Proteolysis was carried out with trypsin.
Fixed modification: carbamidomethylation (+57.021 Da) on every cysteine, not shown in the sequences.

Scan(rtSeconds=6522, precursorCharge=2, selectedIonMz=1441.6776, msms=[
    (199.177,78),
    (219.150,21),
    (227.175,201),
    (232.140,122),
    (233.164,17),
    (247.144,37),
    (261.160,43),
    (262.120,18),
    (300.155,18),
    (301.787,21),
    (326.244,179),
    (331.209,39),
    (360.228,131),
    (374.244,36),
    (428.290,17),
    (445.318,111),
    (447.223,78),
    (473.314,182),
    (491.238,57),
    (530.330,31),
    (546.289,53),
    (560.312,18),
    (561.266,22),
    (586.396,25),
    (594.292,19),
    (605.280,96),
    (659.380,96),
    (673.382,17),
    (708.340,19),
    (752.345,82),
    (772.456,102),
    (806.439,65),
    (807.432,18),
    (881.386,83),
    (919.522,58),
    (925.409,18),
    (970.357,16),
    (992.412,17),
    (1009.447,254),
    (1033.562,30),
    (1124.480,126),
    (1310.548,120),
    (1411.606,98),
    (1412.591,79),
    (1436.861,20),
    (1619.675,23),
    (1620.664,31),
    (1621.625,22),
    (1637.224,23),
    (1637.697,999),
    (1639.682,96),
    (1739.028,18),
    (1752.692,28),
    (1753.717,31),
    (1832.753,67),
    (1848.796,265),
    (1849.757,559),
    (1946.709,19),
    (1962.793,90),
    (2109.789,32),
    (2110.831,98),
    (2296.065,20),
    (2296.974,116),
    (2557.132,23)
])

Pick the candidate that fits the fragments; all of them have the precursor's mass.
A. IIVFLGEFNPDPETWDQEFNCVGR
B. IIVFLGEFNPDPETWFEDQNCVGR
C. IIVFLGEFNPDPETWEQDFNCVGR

The answer is IIVFLGEFNPDPETWDQEFNCVGR, option A. Looking at matched b and y ions, we get 22 for A, 19 for B and 20 for C.

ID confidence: 0.99
Annotated peaks: 1637.697 -> y13, 1849.757 -> y15, 1009.447 -> y8, 227.175 -> b2, 473.314 -> b4, 326.244 -> b3, 360.228 -> int. IVF, 1124.480 -> y9, 232.140 -> y2, 1310.548 -> y10, 2296.974 -> y19, 445.318 -> a4, 772.456 -> b7, 1411.606 -> y11, 605.280 -> y5, 881.386 -> y7, 752.345 -> y6, 447.223 -> int. FLGE, 199.177 -> a2, 1832.753 -> y15-NH3, 919.522 -> b8, 491.238 -> y4, 261.160 -> int. FL, 331.209 -> y3, 247.144 -> int. VF, 1620.664 -> y13-NH3, 1033.562 -> b9, 586.396 -> b5, 1619.675 -> y13-H2O, 2557.132 -> y21, 219.150 -> int. VF-CO, 300.155 -> int. LGE, 262.120 -> int. FN, 925.409 -> y15++, 992.412 -> y8-NH3, 233.164 -> int. FL-CO